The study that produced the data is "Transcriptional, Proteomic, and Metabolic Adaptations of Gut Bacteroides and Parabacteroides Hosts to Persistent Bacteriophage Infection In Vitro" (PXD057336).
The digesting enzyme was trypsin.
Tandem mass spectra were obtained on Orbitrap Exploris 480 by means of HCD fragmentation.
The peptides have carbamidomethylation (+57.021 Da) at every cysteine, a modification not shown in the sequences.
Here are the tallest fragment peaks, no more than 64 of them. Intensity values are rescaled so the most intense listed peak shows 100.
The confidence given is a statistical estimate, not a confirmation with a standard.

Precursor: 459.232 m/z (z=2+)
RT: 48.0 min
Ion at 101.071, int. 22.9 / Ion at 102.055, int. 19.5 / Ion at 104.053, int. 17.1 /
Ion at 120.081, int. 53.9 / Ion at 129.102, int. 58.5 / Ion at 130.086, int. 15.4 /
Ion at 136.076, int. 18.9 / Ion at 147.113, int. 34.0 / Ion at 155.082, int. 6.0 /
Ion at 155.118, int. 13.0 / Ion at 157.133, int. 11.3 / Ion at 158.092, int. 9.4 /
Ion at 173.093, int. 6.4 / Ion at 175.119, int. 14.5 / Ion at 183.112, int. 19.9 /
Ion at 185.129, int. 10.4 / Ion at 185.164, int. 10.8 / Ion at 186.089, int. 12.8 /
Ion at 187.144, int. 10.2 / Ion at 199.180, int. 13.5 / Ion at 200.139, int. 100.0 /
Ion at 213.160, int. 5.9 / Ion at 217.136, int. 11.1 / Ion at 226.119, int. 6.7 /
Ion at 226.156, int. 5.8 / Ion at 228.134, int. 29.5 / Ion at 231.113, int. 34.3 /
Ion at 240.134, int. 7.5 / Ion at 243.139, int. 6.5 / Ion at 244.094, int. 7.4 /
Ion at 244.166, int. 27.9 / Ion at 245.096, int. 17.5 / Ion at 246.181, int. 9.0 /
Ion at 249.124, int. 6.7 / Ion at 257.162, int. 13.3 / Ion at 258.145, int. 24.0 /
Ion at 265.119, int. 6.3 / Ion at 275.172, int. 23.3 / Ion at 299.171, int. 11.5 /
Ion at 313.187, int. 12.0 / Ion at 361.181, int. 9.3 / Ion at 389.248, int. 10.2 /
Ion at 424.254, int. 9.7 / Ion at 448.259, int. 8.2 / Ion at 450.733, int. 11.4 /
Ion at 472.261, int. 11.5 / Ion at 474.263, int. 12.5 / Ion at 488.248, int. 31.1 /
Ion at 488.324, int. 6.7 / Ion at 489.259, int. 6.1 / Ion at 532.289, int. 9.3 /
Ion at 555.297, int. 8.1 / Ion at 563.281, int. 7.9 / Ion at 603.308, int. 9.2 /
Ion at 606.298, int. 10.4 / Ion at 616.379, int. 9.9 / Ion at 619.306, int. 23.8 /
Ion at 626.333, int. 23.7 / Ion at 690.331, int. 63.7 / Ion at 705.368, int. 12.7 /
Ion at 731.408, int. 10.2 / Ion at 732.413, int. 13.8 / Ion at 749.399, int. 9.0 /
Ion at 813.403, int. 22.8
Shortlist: {"NLAMPM(ox)PK": 0.65, "NLAM(ox)PMPK": 0.30}
Too few site-determining ions to place the modification firmly.
Fragment assignments (best match): 104.053: imm(M), 129.102: y1-H2O, 130.086: y1-NH3, 147.113: y1, 200.139: a2, 226.156: y2-H2O, 228.134: b2, 244.166: y2, 299.171: b3, 424.254: y4-CH4SO, 488.248: y4, 555.297: y5-CH4SO, 626.333: y6-CH4SO, 690.331: y6